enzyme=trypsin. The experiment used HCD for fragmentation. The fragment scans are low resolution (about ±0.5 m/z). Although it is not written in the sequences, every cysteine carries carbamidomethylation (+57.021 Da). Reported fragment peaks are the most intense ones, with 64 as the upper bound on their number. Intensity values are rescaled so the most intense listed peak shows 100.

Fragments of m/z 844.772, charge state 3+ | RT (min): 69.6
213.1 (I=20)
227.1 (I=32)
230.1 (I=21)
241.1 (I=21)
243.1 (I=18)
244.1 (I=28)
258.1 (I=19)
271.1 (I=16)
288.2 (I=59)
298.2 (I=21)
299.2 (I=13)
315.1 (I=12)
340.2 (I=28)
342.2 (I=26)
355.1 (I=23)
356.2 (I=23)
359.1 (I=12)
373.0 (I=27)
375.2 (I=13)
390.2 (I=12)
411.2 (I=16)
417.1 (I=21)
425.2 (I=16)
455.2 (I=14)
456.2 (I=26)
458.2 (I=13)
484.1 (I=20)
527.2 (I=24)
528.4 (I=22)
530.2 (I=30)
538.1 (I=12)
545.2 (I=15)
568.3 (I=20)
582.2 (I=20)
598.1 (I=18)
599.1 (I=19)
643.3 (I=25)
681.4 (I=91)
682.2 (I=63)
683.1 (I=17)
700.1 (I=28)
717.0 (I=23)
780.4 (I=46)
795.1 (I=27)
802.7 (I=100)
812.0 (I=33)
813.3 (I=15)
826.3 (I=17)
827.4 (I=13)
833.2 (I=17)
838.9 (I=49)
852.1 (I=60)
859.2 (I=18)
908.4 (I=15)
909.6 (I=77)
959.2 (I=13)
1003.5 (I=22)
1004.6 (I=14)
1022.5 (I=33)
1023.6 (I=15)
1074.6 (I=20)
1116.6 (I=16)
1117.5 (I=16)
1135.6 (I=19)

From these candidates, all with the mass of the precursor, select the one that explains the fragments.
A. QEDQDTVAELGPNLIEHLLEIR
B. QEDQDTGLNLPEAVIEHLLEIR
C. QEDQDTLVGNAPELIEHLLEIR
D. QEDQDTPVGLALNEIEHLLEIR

The peptide is QEDQDTLVGNAPELIEHLLEIR (C). Number of matched b and y ions: 16 for A, 13 for B, 18 for C and 13 for D.

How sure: almost certain
Ion assignments: 230.1 a2, 258.1 b2, 271.1 y2-NH3, 288.2 y2, 373.0 b3, 417.1 y3, 484.1 b4-NH3, 530.2 y4, 568.3 y9++ or y15+++, 598.1 b5-H2O, 599.1 b5-NH3, 643.3 y5, 681.4 y11++, 700.1 b6-NH3, 717.0 y12++, 780.4 y6, 802.7 y14++, 838.9 parent-H2O+++, 852.1 y15++, 908.4 y16++, 909.6 y7, 959.2 y17++, 1022.5 y8, 1023.6 y8 iso1, 1135.6 y9